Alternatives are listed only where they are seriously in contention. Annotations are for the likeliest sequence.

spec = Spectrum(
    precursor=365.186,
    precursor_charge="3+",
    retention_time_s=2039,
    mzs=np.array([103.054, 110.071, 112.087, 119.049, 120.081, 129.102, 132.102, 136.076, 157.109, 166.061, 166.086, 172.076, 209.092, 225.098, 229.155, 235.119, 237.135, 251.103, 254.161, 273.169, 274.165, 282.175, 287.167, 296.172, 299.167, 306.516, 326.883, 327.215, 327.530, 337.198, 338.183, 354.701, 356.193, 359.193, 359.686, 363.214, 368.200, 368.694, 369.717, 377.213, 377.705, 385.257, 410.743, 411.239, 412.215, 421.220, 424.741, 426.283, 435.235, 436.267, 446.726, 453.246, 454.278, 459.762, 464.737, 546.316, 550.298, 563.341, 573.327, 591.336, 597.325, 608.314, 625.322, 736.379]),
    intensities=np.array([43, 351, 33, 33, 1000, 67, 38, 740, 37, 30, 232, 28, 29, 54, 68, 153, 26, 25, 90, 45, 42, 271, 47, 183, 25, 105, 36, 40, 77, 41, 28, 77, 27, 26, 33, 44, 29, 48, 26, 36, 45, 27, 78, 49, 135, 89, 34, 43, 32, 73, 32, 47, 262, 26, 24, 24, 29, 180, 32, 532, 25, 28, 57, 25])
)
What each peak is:
166.086: y1
254.161: b2
454.278: b4
591.336: b5
296.172: b5^2
377.705: b6^2
421.220: b7^2
464.737: b8^2
237.135: b2-NH3
436.267: b4-H2O
573.327: b5-H2O
287.167: b5-H2O^2
368.694: b6-H2O^2
412.215: b7-H2O^2
426.283: a4
563.341: a5
225.098: internal SH
251.103: internal YS
338.183: internal LSH
435.235: internal PLSH
110.071: imm H
112.087: imm R-NH3
120.081: imm F
136.076: imm Y
Sequence: RPLSHYSSF, probability 99%
Mods: none | Intensity explained: 68% | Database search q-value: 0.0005 | Protein match: CXXC-type zinc finger protein 5 (CXXC5, Q7LFL8) | Protein positions: 77-85 | Observed mass: 1092.536 Da | Residues whose order the peaks leave open: R1-P2, L3-S4

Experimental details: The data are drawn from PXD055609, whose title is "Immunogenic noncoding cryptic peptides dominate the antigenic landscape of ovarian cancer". The sample analysed here came from Homo sapiens. Enzyme field: none; sample not digested. The fragmentation method was HCD, and the measurements were made on Orbitrap Eclipse.